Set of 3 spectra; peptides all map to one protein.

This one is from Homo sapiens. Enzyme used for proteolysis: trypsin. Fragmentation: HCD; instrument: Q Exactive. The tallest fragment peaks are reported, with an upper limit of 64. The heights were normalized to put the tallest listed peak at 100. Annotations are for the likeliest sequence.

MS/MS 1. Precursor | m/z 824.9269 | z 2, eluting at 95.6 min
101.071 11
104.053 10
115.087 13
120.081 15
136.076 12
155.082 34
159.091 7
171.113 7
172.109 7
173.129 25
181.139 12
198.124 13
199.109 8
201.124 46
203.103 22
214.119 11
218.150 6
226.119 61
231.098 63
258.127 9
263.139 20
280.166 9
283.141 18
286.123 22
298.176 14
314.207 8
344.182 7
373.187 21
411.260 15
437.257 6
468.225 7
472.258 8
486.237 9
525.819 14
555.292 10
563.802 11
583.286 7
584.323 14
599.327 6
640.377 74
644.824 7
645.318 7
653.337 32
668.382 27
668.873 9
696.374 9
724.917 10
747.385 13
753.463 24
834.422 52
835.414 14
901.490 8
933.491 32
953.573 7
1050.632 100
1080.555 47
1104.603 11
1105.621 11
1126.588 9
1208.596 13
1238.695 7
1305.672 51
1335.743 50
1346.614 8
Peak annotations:
101.07 imm(Q)
120.08 imm(F)
136.08 imm(Y)
181.14 y1
203.10 a2
231.10 b2
344.18 b3
373.19 PQF internal
437.26 y3
472.26 PQFV internal
584.32 y4
644.82 y10-NH3²⁺
653.34 y10²⁺
747.39 y5
834.42 y6
933.49 y7
1080.56 y8
1305.67 y10
Putative peptide: TELPQFVSYFQQR(+6), probability 0.99

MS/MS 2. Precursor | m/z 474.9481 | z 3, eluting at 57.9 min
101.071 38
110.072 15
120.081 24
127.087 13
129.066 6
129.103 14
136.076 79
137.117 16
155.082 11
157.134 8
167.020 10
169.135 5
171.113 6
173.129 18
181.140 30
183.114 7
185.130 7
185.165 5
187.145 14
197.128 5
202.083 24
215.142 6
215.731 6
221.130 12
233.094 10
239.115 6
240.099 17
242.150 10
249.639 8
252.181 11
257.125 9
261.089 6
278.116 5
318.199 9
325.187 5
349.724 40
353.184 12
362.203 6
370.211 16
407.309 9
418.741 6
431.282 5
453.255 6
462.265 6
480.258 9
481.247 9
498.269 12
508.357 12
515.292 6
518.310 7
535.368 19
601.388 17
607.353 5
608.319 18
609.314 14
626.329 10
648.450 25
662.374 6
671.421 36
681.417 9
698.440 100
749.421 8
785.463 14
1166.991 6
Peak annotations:
101.07 a1
110.07 imm(H)
127.09 PG-CO internal
155.08 PG internal
169.14 VP-CO internal
171.11 GL internal
181.14 y1
197.13 VP internal
239.12 b2-H2O
240.10 b2-NH3
242.15 QL internal
257.13 b2
318.20 y2
325.19 QVP internal
349.72 y6²⁺
353.18 b3-NH3
370.21 b3
431.28 y3
480.26 b4-H2O
481.25 b4-NH3
498.27 b4
518.31 PGLLH internal
601.39 y5
608.32 b5-H2O
626.33 b5
681.42 y6-NH3
698.44 y6
Putative peptide: QQLQQVPGLLHR(+6), probability 0.99

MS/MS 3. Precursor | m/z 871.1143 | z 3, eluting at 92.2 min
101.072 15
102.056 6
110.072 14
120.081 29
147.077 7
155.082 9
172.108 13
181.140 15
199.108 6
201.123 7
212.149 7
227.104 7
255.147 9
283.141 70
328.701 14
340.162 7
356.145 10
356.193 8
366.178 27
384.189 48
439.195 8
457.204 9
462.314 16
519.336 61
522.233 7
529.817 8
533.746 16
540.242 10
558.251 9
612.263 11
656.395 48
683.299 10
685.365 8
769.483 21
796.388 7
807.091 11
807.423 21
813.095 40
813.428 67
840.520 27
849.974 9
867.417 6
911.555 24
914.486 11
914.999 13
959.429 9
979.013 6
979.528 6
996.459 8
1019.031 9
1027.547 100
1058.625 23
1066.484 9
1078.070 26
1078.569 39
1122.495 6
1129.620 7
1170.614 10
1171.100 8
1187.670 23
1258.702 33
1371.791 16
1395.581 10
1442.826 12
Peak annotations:
101.07 imm(Q)
102.06 imm(E)
110.07 imm(H)
120.08 imm(F)
147.08 a2
155.08 PG internal
181.14 y1
199.11 TP internal
227.10 PE internal
283.14 PGQ internal
328.70 y6²⁺
356.15 PEE internal
384.19 PGQT internal
439.20 b5-H2O
457.20 b5
462.31 y4
519.34 y5
529.82 y10²⁺
540.24 b6-H2O
558.25 b6
612.26 PEEGAQ internal
656.40 y6
769.48 y7
813.10 y24³⁺
813.43 y24³⁺ isotope
840.52 y8
849.97 y17²⁺
911.56 y9
914.49 y18²⁺
979.01 y19²⁺
1019.03 y20-NH3²⁺
1027.55 y20²⁺
1058.63 y10
1078.07 y21²⁺
1078.57 y21²⁺ isotope
1170.61 y23²⁺
1187.67 y11
1258.70 y12
1371.79 y13
1442.83 y14
Putative peptide: SSPGQTPEEGAQALAEFAALHGPALR(+6), probability 0.99

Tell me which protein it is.
Tubulin--tyrosine ligase-like protein 12 (TTLL12, Q14166).

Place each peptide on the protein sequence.
SSPGQTPEEGAQALAEFAALHGPALR (15-40), QQLQQVPGLLHR (133-144), TELPQFVSYFQQR (395-407).

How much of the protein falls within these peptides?
A total of 51 of 644 residues (8%).